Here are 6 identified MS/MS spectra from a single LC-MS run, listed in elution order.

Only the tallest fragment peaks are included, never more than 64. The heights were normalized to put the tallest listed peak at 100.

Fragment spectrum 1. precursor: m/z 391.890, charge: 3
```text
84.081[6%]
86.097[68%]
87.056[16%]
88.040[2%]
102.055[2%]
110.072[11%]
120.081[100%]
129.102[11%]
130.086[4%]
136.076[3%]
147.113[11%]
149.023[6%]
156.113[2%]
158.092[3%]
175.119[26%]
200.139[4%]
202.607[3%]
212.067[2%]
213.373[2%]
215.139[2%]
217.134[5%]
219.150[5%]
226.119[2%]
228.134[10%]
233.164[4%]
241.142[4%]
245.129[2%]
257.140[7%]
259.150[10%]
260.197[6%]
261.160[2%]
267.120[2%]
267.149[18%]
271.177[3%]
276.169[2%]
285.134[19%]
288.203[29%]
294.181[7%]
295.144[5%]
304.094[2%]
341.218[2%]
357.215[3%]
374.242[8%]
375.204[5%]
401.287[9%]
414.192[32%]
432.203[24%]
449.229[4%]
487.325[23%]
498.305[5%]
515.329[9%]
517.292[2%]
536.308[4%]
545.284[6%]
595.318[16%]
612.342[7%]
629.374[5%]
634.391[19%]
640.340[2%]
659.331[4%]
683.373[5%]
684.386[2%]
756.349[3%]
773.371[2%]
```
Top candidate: HFFINNLLR - 0.99
Monoisotopic mass: 1172.6455 Da
Cleavages seen: 7 of 8
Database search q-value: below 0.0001
Assignments:
```text
84.081[6%] unknown
86.097[68%] imm L/I
87.056[16%] imm N
88.040[2%] unknown
102.055[2%] unknown
110.072[11%] imm H
120.081[100%] imm F
129.102[11%] unknown
130.086[4%] unknown
136.076[3%] unknown
147.113[11%] unknown
149.023[6%] unknown
156.113[2%] unknown
158.092[3%] y_1-NH3
175.119[26%] y_1
200.139[4%] IN-CO internal
202.607[3%] unknown
212.067[2%] unknown
213.373[2%] unknown
215.139[2%] unknown
217.134[5%] unknown
219.150[5%] unknown
226.119[2%] unknown
228.134[10%] IN internal
233.164[4%] FI-CO internal
241.142[4%] unknown
245.129[2%] unknown
257.140[7%] a_2
259.150[10%] unknown
260.197[6%] unknown
261.160[2%] FI internal
267.120[2%] unknown
267.149[18%] FF-CO internal
271.177[3%] y_2-NH3
276.169[2%] unknown
285.134[19%] b_2
288.203[29%] y_2
294.181[7%] unknown
295.144[5%] FF internal
304.094[2%] unknown
341.218[2%] NLL internal
357.215[3%] unknown
374.242[8%] unknown
375.204[5%] FIN internal
401.287[9%] y_3
414.192[32%] b_3-H2O
432.203[24%] b_3
449.229[4%] unknown
487.325[23%] unknown
498.305[5%] y_4-NH3
515.329[9%] y_4
517.292[2%] a_4
536.308[4%] unknown
545.284[6%] b_4
595.318[16%] unknown
612.342[7%] y_5-NH3
629.374[5%] y_5
634.391[19%] unknown
640.340[2%] unknown
659.331[4%] b_5
683.373[5%] unknown
684.386[2%] unknown
756.349[3%] b_6-NH3
773.371[2%] b_6
```

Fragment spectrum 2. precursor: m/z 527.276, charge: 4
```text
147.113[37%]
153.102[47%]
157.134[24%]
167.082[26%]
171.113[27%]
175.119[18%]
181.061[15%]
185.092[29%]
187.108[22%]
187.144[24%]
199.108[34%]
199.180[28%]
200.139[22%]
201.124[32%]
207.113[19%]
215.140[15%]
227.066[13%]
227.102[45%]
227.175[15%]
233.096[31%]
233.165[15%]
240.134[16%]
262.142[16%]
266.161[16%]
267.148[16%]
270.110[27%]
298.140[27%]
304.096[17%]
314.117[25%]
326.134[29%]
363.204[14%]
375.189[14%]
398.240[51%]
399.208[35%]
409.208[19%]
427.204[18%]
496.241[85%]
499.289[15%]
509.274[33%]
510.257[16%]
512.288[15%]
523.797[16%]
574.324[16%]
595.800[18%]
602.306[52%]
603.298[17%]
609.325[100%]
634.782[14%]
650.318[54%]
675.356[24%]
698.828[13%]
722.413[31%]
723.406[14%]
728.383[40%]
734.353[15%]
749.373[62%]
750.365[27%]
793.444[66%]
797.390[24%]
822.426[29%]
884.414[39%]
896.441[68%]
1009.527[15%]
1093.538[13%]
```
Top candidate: EDVANKNVNLLFFGNFHK - 0.90
Monoisotopic mass: 2105.0694 Da
Cleavages seen: 5 of 17
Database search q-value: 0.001
Assignments:
```text
147.113[37%] y_1
153.102[47%] unknown
157.134[24%] unknown
167.082[26%] unknown
171.113[27%] unknown
175.119[18%] unknown
181.061[15%] unknown
185.092[29%] unknown
187.108[22%] unknown
187.144[24%] unknown
199.108[34%] unknown
199.180[28%] unknown
200.139[22%] unknown
201.124[32%] unknown
207.113[19%] unknown
215.140[15%] unknown
227.066[13%] b_2-H2O
227.102[45%] unknown
227.175[15%] unknown
233.096[31%] unknown
233.165[15%] unknown
240.134[16%] unknown
262.142[16%] unknown
266.161[16%] y_2-H2O
267.148[16%] y_2-NH3
270.110[27%] unknown
298.140[27%] unknown
304.096[17%] unknown
314.117[25%] unknown
326.134[29%] b_3-H2O
363.204[14%] unknown
375.189[14%] y_6 2+
398.240[51%] unknown
399.208[35%] unknown
409.208[19%] unknown
427.204[18%] b_8-NH3 2+
496.241[85%] unknown
499.289[15%] unknown
509.274[33%] unknown
510.257[16%] unknown
512.288[15%] unknown
523.797[16%] unknown
574.324[16%] unknown
595.800[18%] unknown
602.306[52%] y_5
603.298[17%] unknown
609.325[100%] unknown
634.782[14%] unknown
650.318[54%] unknown
675.356[24%] unknown
698.828[13%] unknown
722.413[31%] unknown
723.406[14%] unknown
728.383[40%] unknown
734.353[15%] unknown
749.373[62%] y_6
750.365[27%] unknown
793.444[66%] unknown
797.390[24%] unknown
822.426[29%] unknown
884.414[39%] unknown
896.441[68%] y_7
1009.527[15%] y_8
1093.538[13%] unknown
```

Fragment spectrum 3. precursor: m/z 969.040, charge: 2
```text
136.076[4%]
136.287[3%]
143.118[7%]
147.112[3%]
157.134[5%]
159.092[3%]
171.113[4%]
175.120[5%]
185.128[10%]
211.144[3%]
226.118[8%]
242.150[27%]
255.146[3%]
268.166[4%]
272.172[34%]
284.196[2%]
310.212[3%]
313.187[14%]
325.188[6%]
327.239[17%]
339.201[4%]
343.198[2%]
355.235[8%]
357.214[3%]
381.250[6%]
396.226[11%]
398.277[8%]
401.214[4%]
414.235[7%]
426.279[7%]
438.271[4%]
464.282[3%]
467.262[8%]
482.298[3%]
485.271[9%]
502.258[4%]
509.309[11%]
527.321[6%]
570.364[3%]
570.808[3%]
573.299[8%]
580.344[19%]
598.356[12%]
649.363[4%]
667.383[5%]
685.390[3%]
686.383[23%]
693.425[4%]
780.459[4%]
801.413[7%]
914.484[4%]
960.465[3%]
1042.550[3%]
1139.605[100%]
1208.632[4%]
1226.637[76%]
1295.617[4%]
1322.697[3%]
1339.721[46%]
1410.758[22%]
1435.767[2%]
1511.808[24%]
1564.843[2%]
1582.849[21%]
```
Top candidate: ALGIATALSPQIDLATEPR - 0.99
Monoisotopic mass: 1936.0629 Da
Cleavages seen: 17 of 18
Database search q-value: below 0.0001
Assignments:
```text
136.076[4%] unknown
136.287[3%] unknown
143.118[7%] LG-CO internal
147.112[3%] unknown
157.134[5%] a_2
159.092[3%] unknown
171.113[4%] LG internal
175.120[5%] y_1
185.128[10%] b_2
211.144[3%] unknown
226.118[8%] PQ internal
242.150[27%] b_3
255.146[3%] y_2-NH3
268.166[4%] unknown
272.172[34%] y_2
284.196[2%] LGI internal
310.212[3%] unknown
313.187[14%] unknown
325.188[6%] unknown
327.239[17%] a_4
339.201[4%] PQI internal
343.198[2%] GIAT internal
355.235[8%] b_4
357.214[3%] IATA internal
381.250[6%] unknown
396.226[11%] unknown
398.277[8%] unknown
401.214[4%] y_3
414.235[7%] unknown
426.279[7%] unknown
438.271[4%] unknown
464.282[3%] unknown
467.262[8%] unknown
482.298[3%] unknown
485.271[9%] unknown
502.258[4%] y_4
509.309[11%] b_6-H2O
527.321[6%] b_6
570.364[3%] a_7
570.808[3%] unknown
573.299[8%] y_5
580.344[19%] b_7-H2O
598.356[12%] b_7
649.363[4%] unknown
667.383[5%] unknown
685.390[3%] unknown
686.383[23%] y_6
693.425[4%] b_8-H2O
780.459[4%] b_9-H2O
801.413[7%] y_7
914.484[4%] y_8
960.465[3%] unknown
1042.550[3%] y_9
1139.605[100%] y_10
1208.632[4%] y_11-H2O
1226.637[76%] y_11
1295.617[4%] unknown
1322.697[3%] y_12-NH3
1339.721[46%] y_12
1410.758[22%] y_13
1435.767[2%] unknown
1511.808[24%] y_14
1564.843[2%] y_15-H2O
1582.849[21%] y_15
```

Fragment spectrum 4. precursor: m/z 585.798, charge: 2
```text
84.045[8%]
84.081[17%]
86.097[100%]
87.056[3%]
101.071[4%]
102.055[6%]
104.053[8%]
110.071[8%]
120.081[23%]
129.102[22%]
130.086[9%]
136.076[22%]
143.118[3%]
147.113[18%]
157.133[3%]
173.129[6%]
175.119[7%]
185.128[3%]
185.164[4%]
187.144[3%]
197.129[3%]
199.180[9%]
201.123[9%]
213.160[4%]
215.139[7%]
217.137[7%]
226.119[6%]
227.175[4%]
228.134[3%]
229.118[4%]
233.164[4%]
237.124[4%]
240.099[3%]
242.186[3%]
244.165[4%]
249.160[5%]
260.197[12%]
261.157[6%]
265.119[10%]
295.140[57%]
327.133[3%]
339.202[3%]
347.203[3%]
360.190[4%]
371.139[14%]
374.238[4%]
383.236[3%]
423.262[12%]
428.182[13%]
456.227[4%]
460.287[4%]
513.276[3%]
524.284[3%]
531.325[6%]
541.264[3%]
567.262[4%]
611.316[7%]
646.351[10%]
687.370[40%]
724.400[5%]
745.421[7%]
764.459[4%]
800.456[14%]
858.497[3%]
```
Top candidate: (pyro)-QGAMITYYLK - 0.99
Monoisotopic mass: 1169.5791 Da
Cleavages seen: 6 of 9
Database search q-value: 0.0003
Assignments:
```text
84.045[8%] a_1
84.081[17%] imm K-NH3
86.097[100%] imm L/I
87.056[3%] unknown
101.071[4%] imm Q
102.055[6%] unknown
104.053[8%] imm M
110.071[8%] unknown
120.081[23%] unknown
129.102[22%] y_1-H2O
130.086[9%] y_1-NH3
136.076[22%] imm Y
143.118[3%] unknown
147.113[18%] y_1
157.133[3%] unknown
173.129[6%] unknown
175.119[7%] unknown
185.128[3%] unknown
185.164[4%] unknown
187.144[3%] IT-CO internal
197.129[3%] IT-H2O internal
199.180[9%] unknown
201.123[9%] unknown
213.160[4%] unknown
215.139[7%] IT internal
217.137[7%] unknown
226.119[6%] unknown
227.175[4%] unknown
228.134[3%] unknown
229.118[4%] unknown
233.164[4%] unknown
237.124[4%] TY-CO internal
240.099[3%] b_3
242.186[3%] y_2-H2O
244.165[4%] unknown
249.160[5%] unknown
260.197[12%] y_2
261.157[6%] unknown
265.119[10%] TY internal
295.140[57%] unknown
327.133[3%] YY internal
339.202[3%] unknown
347.203[3%] unknown
360.190[4%] unknown
371.139[14%] b_4
374.238[4%] unknown
383.236[3%] unknown
423.262[12%] y_3
428.182[13%] TYY internal
456.227[4%] unknown
460.287[4%] unknown
513.276[3%] unknown
524.284[3%] unknown
531.325[6%] unknown
541.264[3%] ITYY internal
567.262[4%] b_6-H2O
611.316[7%] unknown
646.351[10%] unknown
687.370[40%] y_5
724.400[5%] unknown
745.421[7%] unknown
764.459[4%] unknown
800.456[14%] y_6
858.497[3%] unknown
```

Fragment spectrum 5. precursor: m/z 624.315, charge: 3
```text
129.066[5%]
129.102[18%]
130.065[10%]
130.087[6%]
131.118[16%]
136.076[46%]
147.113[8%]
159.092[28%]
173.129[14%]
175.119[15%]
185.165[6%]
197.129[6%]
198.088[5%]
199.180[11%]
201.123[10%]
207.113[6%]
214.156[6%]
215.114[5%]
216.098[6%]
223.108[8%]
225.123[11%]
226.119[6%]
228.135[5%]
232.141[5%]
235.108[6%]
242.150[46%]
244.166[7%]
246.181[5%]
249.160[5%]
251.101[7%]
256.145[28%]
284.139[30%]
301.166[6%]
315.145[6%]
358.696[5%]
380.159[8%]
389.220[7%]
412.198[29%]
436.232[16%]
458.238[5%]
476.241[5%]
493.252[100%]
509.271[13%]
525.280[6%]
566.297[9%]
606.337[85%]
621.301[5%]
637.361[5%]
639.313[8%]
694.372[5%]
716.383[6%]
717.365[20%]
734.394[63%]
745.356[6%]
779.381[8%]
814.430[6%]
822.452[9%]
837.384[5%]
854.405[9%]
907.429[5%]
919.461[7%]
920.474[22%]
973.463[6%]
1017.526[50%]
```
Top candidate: LQFSYSQPWQLGGFGR - 0.99
Monoisotopic mass: 1869.9162 Da
Cleavages seen: 11 of 15
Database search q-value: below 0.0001
Assignments:
```text
129.066[5%] unknown
129.102[18%] unknown
130.065[10%] unknown
130.087[6%] unknown
131.118[16%] unknown
136.076[46%] imm Y
147.113[8%] unknown
159.092[28%] imm W
173.129[14%] unknown
175.119[15%] y_1
185.165[6%] unknown
197.129[6%] unknown
198.088[5%] SQ-H2O internal
199.180[11%] unknown
201.123[10%] unknown
207.113[6%] FS-CO internal
214.156[6%] a_2
215.114[5%] y_2-NH3
216.098[6%] SQ internal
223.108[8%] SY-CO internal
225.123[11%] b_2-NH3
226.119[6%] QP internal
228.135[5%] LGG internal
232.141[5%] y_2
235.108[6%] FS internal
242.150[46%] b_2
244.166[7%] unknown
246.181[5%] unknown
249.160[5%] unknown
251.101[7%] SY internal
256.145[28%] PW-CO internal
284.139[30%] PW internal
301.166[6%] unknown
315.145[6%] WQ internal
358.696[5%] unknown
380.159[8%] unknown
389.220[7%] b_3
412.198[29%] QPW internal
436.232[16%] y_4
458.238[5%] b_4-H2O
476.241[5%] unknown
493.252[100%] y_5
509.271[13%] y_9 2+
525.280[6%] PWQL internal
566.297[9%] unknown
606.337[85%] y_6
621.301[5%] b_5-H2O
637.361[5%] unknown
639.313[8%] b_5
694.372[5%] unknown
716.383[6%] unknown
717.365[20%] y_7-NH3
734.394[63%] y_7
745.356[6%] unknown
779.381[8%] unknown
814.430[6%] unknown
822.452[9%] unknown
837.384[5%] b_7-NH3
854.405[9%] b_7
907.429[5%] unknown
919.461[7%] unknown
920.474[22%] y_8
973.463[6%] unknown
1017.526[50%] y_9
```

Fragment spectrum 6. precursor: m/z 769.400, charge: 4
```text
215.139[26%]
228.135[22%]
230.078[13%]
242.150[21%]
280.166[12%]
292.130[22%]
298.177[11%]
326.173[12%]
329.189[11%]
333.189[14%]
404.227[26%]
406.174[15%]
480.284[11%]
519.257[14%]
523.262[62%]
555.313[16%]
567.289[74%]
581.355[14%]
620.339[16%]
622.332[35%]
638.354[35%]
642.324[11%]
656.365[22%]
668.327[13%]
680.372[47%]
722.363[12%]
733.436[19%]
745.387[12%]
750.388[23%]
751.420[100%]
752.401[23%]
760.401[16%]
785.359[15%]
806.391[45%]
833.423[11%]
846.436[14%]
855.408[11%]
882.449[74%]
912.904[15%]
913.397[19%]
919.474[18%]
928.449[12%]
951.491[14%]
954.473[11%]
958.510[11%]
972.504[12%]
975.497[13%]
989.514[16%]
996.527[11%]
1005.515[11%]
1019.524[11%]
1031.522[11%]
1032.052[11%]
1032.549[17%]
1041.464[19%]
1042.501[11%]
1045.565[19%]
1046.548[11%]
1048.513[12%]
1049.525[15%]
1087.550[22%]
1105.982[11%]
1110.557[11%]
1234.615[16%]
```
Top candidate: YQNIVDIFGFSKPVELNDIMAIYAASR - 0.90
Monoisotopic mass: 3073.5583 Da
Cleavages seen: 11 of 26
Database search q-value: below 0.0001
Assignments:
```text
215.139[26%] unknown
228.135[22%] unknown
230.078[13%] unknown
242.150[21%] unknown
280.166[12%] unknown
292.130[22%] b_2
298.177[11%] unknown
326.173[12%] PVE internal
329.189[11%] unknown
333.189[14%] y_3
404.227[26%] y_4
406.174[15%] b_3
480.284[11%] unknown
519.257[14%] b_4
523.262[62%] unknown
555.313[16%] unknown
567.289[74%] y_5
581.355[14%] unknown
620.339[16%] unknown
622.332[35%] unknown
638.354[35%] unknown
642.324[11%] unknown
656.365[22%] unknown
668.327[13%] PVELND internal
680.372[47%] y_6
722.363[12%] unknown
733.436[19%] unknown
745.387[12%] unknown
750.388[23%] unknown
751.420[100%] y_7
752.401[23%] unknown
760.401[16%] unknown
785.359[15%] unknown
806.391[45%] unknown
833.423[11%] unknown
846.436[14%] b_7
855.408[11%] unknown
882.449[74%] y_8
912.904[15%] unknown
913.397[19%] unknown
919.474[18%] unknown
928.449[12%] unknown
951.491[14%] unknown
954.473[11%] unknown
958.510[11%] unknown
972.504[12%] unknown
975.497[13%] b_8-H2O
989.514[16%] unknown
996.527[11%] unknown
1005.515[11%] unknown
1019.524[11%] unknown
1031.522[11%] b_18-H2O 2+
1032.052[11%] unknown
1032.549[17%] unknown
1041.464[19%] unknown
1042.501[11%] unknown
1045.565[19%] unknown
1046.548[11%] unknown
1048.513[12%] unknown
1049.525[15%] unknown
1087.550[22%] unknown
1105.982[11%] unknown
1110.557[11%] y_10
1234.615[16%] unknown
```

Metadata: The sample comes from Maribacter sp. MAR_2009_72. Sample conditions: strain: MAR_2009_72 (DSM 29384); material: cells; medium: HaHa_100V with 0.3 g/L casamino acids; treatment: galactose; dose: 2 g/L; time: harvest at OD600 0.25. The protein sample was treated with trypsin for digestion. Which instrument and fragmentation? Q Exactive HF and HCD.